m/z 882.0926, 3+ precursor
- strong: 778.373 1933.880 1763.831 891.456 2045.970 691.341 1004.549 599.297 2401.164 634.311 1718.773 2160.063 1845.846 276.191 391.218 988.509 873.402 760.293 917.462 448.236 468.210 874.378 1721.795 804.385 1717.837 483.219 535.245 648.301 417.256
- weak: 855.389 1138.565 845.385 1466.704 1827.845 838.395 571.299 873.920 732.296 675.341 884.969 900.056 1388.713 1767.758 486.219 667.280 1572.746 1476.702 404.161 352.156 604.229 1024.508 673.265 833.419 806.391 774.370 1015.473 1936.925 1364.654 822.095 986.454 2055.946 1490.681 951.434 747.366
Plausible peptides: {"ELENLLSQEEEENVALEEENKR": 0.90}
PTMs: none | Matched intensity: 18% | Source protein: Golgb1 protein (Golgb1, B2RWW2) | Position in protein: 2400-2421 | Organism: Mus musculus | Measured neutral mass: 2643.256 Da | Order not shown by the fragments: E1-N4, L6-S7, Q8-V14, N20-R22
Fragment assignments: 2045.970 -> y17 | 599.297 -> b5 | 1845.846 -> y15 | 988.509 -> y8 | 917.462 -> y7 | 468.210 -> b4-H2O | 804.385 -> y6 | 417.256 -> y3 | 1827.845 -> y15-H2O | 675.341 -> y5 | 486.219 -> b4

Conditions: The origin of the sample is Mus musculus. Recorded for this sample: material: sperm from caudal epididymis; time: 8 weeks old; multiplexed genotypes: Tmem232 knockout and wild type. The protein sample was treated with trypsin for digestion. Data acquired on timsTOF Pro. Fragments with a clear isotope pattern were recalculated as singly charged ions.